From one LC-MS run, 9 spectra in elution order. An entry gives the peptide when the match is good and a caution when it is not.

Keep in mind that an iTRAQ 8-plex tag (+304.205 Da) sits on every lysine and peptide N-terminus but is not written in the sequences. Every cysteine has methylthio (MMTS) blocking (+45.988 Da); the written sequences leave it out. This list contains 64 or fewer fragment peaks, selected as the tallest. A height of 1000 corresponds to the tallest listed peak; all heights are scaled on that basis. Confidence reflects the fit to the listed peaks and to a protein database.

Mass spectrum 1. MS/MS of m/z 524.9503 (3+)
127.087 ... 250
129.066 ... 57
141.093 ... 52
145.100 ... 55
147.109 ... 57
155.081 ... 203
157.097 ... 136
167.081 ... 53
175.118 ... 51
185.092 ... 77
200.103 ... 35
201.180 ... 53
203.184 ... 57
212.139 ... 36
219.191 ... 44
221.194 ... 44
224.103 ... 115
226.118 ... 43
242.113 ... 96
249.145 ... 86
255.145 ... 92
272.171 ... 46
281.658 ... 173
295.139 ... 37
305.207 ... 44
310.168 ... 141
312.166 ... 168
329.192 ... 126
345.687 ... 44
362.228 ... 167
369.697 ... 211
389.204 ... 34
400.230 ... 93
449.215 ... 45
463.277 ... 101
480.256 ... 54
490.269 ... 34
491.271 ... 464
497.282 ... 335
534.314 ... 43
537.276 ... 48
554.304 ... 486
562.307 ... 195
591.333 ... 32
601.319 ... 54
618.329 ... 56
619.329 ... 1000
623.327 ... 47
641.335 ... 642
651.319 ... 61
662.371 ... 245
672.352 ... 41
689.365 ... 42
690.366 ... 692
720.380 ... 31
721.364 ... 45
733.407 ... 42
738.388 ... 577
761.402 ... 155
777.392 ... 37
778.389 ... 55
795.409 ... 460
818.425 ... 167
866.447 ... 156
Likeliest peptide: none found

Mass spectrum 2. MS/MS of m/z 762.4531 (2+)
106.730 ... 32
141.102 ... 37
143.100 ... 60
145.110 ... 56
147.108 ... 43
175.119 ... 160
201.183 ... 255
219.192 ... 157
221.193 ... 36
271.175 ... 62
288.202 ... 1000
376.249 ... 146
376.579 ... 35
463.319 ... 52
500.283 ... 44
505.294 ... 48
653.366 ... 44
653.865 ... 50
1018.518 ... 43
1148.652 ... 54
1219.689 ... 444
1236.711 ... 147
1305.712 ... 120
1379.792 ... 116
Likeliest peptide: AESKPDLR
Confidence in the match: 85%
Fragment matches:
  175.119 y1
  271.175 y2-17
  288.202 y2
  376.249 b1
  500.283 y4
  505.294 b2
  1148.652 y7
  1219.689 b6-17
  1236.711 b6

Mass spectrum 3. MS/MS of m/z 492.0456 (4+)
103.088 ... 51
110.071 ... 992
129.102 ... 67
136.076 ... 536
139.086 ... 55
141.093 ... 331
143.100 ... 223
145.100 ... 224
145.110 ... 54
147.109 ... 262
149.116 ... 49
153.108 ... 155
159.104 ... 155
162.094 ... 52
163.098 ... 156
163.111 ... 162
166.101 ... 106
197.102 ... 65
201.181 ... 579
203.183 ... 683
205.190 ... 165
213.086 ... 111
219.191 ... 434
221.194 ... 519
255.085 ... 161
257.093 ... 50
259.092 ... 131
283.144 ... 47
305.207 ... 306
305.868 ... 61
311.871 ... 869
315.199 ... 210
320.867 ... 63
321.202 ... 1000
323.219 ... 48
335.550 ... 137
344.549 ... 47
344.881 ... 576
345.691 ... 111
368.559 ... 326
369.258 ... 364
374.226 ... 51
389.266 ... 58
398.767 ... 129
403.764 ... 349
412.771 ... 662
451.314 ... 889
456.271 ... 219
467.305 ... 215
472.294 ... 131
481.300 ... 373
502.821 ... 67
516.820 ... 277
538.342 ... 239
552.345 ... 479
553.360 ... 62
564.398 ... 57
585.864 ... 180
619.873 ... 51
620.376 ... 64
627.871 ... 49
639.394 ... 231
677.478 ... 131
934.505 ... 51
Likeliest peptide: KSHAAYFTK
Confidence in the match: 45%
Fragment matches:
  110.071 immonium H
  136.076 immonium Y
  305.207 cleaved tag
  321.202 b3^3
  344.881 b4^3
  368.559 b5^3
  369.258 b1^2
  403.764 b2-18^2
  412.771 b2^2
  451.314 y1
  472.294 b3-18^2
  481.300 b3^2
  516.820 b4^2

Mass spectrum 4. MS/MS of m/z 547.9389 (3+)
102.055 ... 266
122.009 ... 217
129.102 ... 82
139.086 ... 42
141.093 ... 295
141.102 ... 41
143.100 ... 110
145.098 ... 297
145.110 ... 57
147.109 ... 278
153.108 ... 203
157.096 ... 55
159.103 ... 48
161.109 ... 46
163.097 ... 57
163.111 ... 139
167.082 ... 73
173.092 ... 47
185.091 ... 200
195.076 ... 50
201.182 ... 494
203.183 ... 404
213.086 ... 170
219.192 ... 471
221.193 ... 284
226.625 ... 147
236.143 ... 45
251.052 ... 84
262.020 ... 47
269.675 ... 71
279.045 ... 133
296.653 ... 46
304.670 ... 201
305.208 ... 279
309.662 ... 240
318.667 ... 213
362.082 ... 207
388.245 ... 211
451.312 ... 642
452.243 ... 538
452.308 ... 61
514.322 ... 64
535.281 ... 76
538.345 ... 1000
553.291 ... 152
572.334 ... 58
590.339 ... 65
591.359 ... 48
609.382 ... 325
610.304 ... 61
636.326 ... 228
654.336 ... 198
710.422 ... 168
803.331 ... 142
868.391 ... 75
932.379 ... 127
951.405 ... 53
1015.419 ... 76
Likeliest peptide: M[Oxidation]TTCETASK
Confidence in the match: 99%
Fragment matches:
  102.055 immonium E
  269.675 y2^2
  305.208 cleaved tag
  451.312 y1
  452.243 b1
  535.281 b2-18
  538.345 y2
  553.291 b2
  590.339 b3-64
  609.382 y3
  636.326 b3-18
  654.336 b3
  710.422 y4
  803.331 b4
  932.379 b5
  1015.419 b6-18

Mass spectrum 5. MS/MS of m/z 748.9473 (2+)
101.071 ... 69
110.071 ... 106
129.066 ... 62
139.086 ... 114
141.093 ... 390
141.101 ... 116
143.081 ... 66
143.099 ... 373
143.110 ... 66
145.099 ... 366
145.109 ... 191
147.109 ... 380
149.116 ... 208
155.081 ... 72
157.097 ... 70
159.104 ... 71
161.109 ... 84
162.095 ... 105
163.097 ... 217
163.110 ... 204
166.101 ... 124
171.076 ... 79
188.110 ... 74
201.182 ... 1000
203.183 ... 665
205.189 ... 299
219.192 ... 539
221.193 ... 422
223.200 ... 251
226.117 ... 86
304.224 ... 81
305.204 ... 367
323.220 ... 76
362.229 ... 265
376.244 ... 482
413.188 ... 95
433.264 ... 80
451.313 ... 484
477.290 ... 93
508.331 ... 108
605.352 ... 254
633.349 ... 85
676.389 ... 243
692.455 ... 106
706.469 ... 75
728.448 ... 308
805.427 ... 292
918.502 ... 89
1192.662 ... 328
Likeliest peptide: ATQAELQK
Confidence in the match: 85%
Fragment matches:
  101.071 immonium Q
  376.244 b1
  451.313 y1
  477.290 b2
  605.352 b3
  676.389 b4
  692.455 y3
  805.427 b5
  918.502 b6

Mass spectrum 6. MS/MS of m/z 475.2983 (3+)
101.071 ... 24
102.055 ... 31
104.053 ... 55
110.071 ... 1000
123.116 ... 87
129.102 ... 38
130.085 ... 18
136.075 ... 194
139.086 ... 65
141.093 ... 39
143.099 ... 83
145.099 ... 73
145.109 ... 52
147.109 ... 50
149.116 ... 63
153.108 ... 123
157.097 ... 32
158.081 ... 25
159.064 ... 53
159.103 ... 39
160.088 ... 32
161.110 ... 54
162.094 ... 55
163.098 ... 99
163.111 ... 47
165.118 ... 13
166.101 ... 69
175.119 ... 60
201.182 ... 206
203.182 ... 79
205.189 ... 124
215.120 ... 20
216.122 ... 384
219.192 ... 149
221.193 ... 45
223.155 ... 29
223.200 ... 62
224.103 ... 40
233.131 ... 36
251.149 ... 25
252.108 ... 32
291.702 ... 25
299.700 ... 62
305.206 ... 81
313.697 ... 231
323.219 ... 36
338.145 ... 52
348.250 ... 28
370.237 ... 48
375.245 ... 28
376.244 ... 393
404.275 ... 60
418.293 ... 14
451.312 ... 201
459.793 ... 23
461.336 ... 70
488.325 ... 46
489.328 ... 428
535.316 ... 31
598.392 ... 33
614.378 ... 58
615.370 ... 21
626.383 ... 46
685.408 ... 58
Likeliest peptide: AIHLSFK
Confidence in the match: 65%
Fragment matches:
  110.071 immonium H
  251.149 int IH
  305.206 cleaved tag
  313.697 b3^2
  348.250 a1
  370.237 b4^2
  376.244 b1
  451.312 y1
  461.336 a2
  489.328 b2
  598.392 a3
  626.383 b3
  685.408 y3

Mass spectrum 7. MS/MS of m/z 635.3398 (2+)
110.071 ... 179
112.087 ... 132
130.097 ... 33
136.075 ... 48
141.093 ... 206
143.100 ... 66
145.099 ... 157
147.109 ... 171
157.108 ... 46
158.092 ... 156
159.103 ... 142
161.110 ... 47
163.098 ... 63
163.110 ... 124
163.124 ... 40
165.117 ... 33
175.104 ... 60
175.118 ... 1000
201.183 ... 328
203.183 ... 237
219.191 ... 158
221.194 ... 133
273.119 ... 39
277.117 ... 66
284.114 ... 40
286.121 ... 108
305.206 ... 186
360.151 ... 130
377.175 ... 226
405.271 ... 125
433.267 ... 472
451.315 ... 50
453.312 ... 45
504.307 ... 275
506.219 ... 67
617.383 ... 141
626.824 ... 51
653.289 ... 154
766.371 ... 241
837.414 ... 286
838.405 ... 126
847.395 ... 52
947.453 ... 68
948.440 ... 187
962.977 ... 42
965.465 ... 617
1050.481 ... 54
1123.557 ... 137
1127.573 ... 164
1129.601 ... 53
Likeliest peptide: QAIFESDR
Confidence in the match: 95%
Fragment matches:
  112.087 immonium R-17
  157.108 y1-18
  158.092 y1-17
  175.118 y1
  273.119 y2-17
  277.117 int FE
  360.151 y3-17
  377.175 y3
  405.271 a1
  433.267 b1
  504.307 b2
  506.219 y4
  617.383 b3
  626.824 prec-17^2
  653.289 y5
  766.371 y6
  837.414 y7

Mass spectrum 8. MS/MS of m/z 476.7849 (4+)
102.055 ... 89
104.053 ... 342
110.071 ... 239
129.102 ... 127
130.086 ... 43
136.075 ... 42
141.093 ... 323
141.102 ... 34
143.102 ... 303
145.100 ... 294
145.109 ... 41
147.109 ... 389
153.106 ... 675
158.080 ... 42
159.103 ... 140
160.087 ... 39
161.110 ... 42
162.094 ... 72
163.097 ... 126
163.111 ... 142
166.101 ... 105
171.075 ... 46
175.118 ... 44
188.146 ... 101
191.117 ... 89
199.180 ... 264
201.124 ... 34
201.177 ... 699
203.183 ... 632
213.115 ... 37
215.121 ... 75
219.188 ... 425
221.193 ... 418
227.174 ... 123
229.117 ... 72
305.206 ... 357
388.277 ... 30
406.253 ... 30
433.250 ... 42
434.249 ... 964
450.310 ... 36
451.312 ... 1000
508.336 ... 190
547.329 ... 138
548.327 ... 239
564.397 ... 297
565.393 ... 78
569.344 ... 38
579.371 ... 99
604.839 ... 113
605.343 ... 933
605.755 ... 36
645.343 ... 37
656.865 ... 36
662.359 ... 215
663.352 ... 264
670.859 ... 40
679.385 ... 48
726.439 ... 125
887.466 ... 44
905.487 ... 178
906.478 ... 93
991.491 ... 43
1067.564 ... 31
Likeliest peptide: EIDKDMLK
Confidence in the match: 90%
Fragment matches:
  102.055 immonium E
  104.053 immonium M
  305.206 cleaved tag
  406.253 a1
  434.249 b1
  451.312 y1
  547.329 b2
  564.397 y2
  605.343 b5^2
  662.359 b3
  663.352 int DKD
  670.859 b6^2
  679.385 y6^2

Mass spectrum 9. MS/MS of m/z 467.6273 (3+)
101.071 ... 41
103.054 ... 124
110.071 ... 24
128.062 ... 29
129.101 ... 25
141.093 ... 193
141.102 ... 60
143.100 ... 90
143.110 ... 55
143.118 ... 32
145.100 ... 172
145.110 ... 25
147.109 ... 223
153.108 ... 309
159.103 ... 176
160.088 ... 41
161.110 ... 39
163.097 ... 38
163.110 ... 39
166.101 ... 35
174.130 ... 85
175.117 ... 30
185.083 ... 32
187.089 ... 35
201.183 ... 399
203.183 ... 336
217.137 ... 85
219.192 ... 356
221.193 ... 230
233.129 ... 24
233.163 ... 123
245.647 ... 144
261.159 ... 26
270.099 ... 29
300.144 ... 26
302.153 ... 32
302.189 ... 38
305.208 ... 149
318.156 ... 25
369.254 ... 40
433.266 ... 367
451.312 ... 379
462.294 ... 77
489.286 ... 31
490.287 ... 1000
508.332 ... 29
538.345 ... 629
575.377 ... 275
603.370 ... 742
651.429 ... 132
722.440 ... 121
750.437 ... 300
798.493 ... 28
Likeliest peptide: ANLFSLK
Confidence in the match: 45%
Fragment matches:
  305.208 cleaved tag
  451.312 y1
  462.294 a2
  490.287 b2
  575.377 a3
  603.370 b3
  651.429 y3
  722.440 a4
  750.437 b4
  798.493 y4

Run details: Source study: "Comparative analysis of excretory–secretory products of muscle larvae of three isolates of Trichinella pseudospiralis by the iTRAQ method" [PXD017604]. Origin (species): Trichinella pseudospiralis. Experimental condition: material: excretory-secretory products of muscle larvae; time: muscle larva stage; isolates mixed: USA, Australia, Russia (2 channels each). Protein cleavage by trypsin. Data acquired on Q Exactive.